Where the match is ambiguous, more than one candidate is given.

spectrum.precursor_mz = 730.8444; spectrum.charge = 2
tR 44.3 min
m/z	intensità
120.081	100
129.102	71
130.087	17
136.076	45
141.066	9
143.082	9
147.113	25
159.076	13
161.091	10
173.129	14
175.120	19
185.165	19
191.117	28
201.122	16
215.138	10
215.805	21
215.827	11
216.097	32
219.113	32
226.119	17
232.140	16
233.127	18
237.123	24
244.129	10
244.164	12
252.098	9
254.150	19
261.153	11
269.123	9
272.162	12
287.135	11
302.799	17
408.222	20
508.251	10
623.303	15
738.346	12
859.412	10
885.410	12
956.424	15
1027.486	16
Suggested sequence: FASQAAFDSQFNK
Reliability: 99%
Formula: C66H93N17O21 | Share of listed intensity explained: 49% | Cleavages seen: 8 of 12 | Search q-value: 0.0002 | Measured neutral mass: 1459.674 Da | Order taken from the database: F1-A2, S3-Q4, S9-Q10
Interpreted peaks:
y1+ 147.113
y2+ 261.153
y3+ 408.222
y5+ 623.303
y6+ 738.346
y7+ 885.410
y9+ 1027.486
b2+ 219.113
y1-H2O+ 129.102
y1-NH3+ 130.087
y2-NH3+ 244.129
a2+ 191.117
internal ASQ-H2O 269.123
internal ASQ 287.135
imm. F 120.081

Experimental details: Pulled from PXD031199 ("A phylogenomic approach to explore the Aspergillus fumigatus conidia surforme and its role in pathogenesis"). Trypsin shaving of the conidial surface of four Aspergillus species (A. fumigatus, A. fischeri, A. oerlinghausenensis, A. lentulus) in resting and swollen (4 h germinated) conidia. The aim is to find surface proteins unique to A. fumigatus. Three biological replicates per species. Recorded for this sample: material: conidial surface peptides (trypsin shaving); medium: potato dextrose agar. Proteins were digested with trypsin. Spectra were acquired on Q Exactive HF.